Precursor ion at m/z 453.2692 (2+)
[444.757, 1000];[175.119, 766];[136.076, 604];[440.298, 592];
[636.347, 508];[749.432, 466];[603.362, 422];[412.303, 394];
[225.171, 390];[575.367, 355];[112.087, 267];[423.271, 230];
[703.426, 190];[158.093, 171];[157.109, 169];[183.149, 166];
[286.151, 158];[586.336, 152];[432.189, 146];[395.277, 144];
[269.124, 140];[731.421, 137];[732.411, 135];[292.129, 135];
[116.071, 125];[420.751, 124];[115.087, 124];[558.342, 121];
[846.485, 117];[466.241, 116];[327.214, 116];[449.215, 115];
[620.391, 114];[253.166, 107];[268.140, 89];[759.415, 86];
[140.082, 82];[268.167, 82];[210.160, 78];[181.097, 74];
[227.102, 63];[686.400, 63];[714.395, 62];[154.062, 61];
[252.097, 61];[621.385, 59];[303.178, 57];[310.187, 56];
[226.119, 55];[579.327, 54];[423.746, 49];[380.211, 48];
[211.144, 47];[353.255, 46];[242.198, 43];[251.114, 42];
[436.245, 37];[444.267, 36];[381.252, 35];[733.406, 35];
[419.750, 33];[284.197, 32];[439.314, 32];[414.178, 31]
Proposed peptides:
1. RLGIYQR - 99%
Mods: none | Formula: C40H68N14O10 | Matched intensity: 72% | Order not fixed by the main ion series: none
Peaks accounted for: immonium R-NH3 = 112.087, immonium Y = 136.076, y1-H2O = 157.109, y1-NH3 = 158.093, y1 = 175.119, a2 = 242.198, b2-NH3 = 253.166, internal LGI = 284.197, y2-NH3 = 286.151, internal YQ = 292.129, y2 = 303.178, b3-NH3 = 310.187, b3 = 327.214, a4 = 412.303, b4-NH3 = 423.271, b4 = 440.298, precursor-H2O²⁺ = 444.267, precursor-NH3²⁺ = 444.757, y3-NH3 = 449.215, y3 = 466.241, a5 = 575.367, y4 = 579.327, b5-NH3 = 586.336, b5 = 603.362, y5 = 636.347, a6 = 703.426, b6-NH3 = 714.395, b6 = 731.421, y6-NH3 = 732.411, y6 = 749.432

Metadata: Sample details: run type: standard. The technique used to fragment the peptides was HCD. No biological sample was used; the peptides were synthesised.